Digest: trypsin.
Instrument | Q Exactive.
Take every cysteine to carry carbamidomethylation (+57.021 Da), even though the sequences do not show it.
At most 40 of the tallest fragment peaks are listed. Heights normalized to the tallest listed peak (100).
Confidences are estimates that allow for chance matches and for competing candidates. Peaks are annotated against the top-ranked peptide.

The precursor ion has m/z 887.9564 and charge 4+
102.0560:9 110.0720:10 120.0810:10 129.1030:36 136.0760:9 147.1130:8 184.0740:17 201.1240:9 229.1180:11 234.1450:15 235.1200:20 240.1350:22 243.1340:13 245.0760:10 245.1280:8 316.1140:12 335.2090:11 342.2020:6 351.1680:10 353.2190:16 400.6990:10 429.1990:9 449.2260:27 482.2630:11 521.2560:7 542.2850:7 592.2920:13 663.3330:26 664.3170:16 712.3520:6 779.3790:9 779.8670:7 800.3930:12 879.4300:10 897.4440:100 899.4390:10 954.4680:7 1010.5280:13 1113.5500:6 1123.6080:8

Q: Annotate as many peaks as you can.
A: 102.0560 immonium E; 110.0720 immonium H; 129.1030 y1-H2O; 147.1130 y1; 201.1240 internal-TV; 229.1180 internal-EV; 234.1450 y2; 235.1200 internal-PH; 240.1350 b2; 243.1340 internal-IE; 245.0760 internal-DE; 316.1140 internal-DEA; 335.2090 b3-H2O; 342.2020 internal-VLE; 353.2190 b3; 400.6990 y8^2; 429.1990 internal-LDEA; 449.2260 y9^2; 482.2630 b4; 521.2560 y5; 592.2920 y6; 663.3330 y7; 712.3520 b6; 779.3790 b13^2; 800.3930 y8; 879.4300 y9-H2O; 897.4440 y9; 1010.5280 y10; 1123.6080 y11

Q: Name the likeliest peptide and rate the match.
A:
1. [Gln->pyro-Glu]-QKIETELETVCKDVLEVLDEALIPHAATGESK (99%)

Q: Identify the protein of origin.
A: DNA damage checkpoint protein rad24 (nfh-1, V5IRL8), residues 44 to 75.

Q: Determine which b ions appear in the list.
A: b2, b3, b4, b6 and b13.